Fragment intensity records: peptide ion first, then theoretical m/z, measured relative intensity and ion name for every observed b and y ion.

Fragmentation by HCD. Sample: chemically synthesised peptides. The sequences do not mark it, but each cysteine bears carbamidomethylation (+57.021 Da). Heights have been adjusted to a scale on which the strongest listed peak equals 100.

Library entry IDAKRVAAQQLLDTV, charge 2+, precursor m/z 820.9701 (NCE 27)
-----
219.134;12 y2
229.118;7 b2
300.155;2 b3
334.161;4 y3
447.245;3 y4
477.280;2 b9++
541.309;19 b10++
560.329;4 y5
584.352;10 b5
597.851;65 b11++
654.393;45 b12++
671.396;2 y12++
683.420;5 b6
688.388;5 y6
706.915;24 y13++
711.907;100 b13++
754.457;13 b7
762.431;39 b14++
764.428;3 y14++
816.446;2 y7
825.494;10 b8
887.483;1 y8
953.553;13 b9
1081.611;14 b10
1194.695;17 b11
1213.690;2 y11
1307.779;7 b12
1422.806;5 b13
-----

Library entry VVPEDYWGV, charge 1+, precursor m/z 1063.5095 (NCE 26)
-----
361.187;3 y3
524.250;2 y4
540.266;2 b5
639.277;1 y5
703.330;15 b6
865.373;100 y7
889.409;18 b7
946.430;6 b8
964.441;2 y8
-----

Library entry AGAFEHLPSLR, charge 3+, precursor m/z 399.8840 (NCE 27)
-----
129.066;22 b2
175.119;7 y1
200.103;4 b3
236.648;6 y4++
307.140;2 b6++
361.719;27 y6++
375.235;6 y3
426.240;10 y7++
472.288;100 y4
499.775;27 y8++
535.293;28 y9++
563.804;69 y10++
585.372;32 y5
613.273;6 b6
722.431;23 y6
851.473;9 y7
998.542;1 y8
-----

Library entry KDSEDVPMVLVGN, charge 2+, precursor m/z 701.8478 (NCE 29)
-----
133.061;51 y1
190.082;46 y2
244.129;3 b2
289.151;36 y3
331.161;9 b3
386.180;15 b7++
402.235;16 y4
451.700;9 b8++
460.204;3 b4
501.234;49 b9++
557.776;22 b10++
575.231;10 b5
607.310;4 b11++
674.299;61 b6
729.396;26 y7
828.465;4 y8
902.392;45 b8
1001.461;100 b9
1114.545;81 b10
1213.613;15 b11
1270.635;5 b12
-----

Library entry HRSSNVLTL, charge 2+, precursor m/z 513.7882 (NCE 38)
-----
132.102;17 y1
233.150;42 y2
291.641;55 b5++
294.167;7 b2
341.175;51 b6++
381.199;1 b3
397.717;4 b7++
448.241;2 b8++
468.231;2 b4
582.274;99 b5
681.343;100 b6
794.427;34 b7
895.474;2 b8
-----

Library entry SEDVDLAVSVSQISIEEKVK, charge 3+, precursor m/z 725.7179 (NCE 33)
-----
147.113;8 y1
217.082;80 b2
246.181;7 y2
332.109;100 b3
374.276;11 y3
431.177;6 b4
503.319;14 y4
546.204;7 b5
580.830;8 y10++
630.364;5 y11++
632.361;18 y5
659.288;2 b6
673.880;21 y12++
723.414;15 y13++
730.325;6 b7
745.445;9 y6
758.933;17 y14++
815.475;6 y15++
832.477;52 y7
872.988;15 y16++
922.522;2 y17++
945.562;27 y8
980.036;8 y18++
1073.620;11 y9
1160.652;61 y10
1259.721;19 y11
1346.753;46 y12
1445.821;14 y13
1516.858;6 y14
-----

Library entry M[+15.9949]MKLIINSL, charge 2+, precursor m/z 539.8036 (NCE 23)
-----
132.102;25 y1
219.134;100 y2
279.083;8 b2
333.177;32 y3
373.719;3 b6++
407.178;7 b3
430.740;33 b7++
446.261;14 y4
474.256;57 b8++
520.262;13 b4
633.346;66 b5
746.430;87 b6
800.524;11 y7
860.473;76 b7
947.505;28 b8
-----

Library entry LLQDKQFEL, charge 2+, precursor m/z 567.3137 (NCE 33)
-----
132.102;94 y1
227.175;100 b2
261.145;12 y2
355.234;19 b3
363.711;3 b6++
390.200;3 y6++
408.213;6 y3
454.230;6 y7++
470.261;18 b4
501.766;3 b8++
536.271;14 y4
598.356;17 b5
664.366;45 y5
726.414;59 b6
779.393;73 y6
873.483;43 b7
907.452;90 y7
1002.525;26 b8
1020.536;32 y8
-----

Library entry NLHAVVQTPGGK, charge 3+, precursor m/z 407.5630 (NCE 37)
-----
147.113;18 y1
179.608;15 y4++
204.134;31 y2
228.134;5 b2
261.156;48 y3
268.153;1 b5++
358.208;100 y4
365.193;43 b3
436.230;62 b4
459.256;14 y5
535.299;50 b5
587.315;2 y6
634.367;12 b6
-----

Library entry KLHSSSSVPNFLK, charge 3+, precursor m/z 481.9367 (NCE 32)
-----
147.113;7 y1
260.197;4 y2
309.684;26 y5++
320.674;2 b6++
364.190;12 b7++
379.245;5 b3
407.265;10 y3
413.725;3 b8++
521.308;12 y4
553.309;3 b5
618.361;100 y5
640.341;4 b6
717.429;4 y6
727.373;25 b7
804.461;5 y7
826.442;7 b8
891.493;3 y8
-----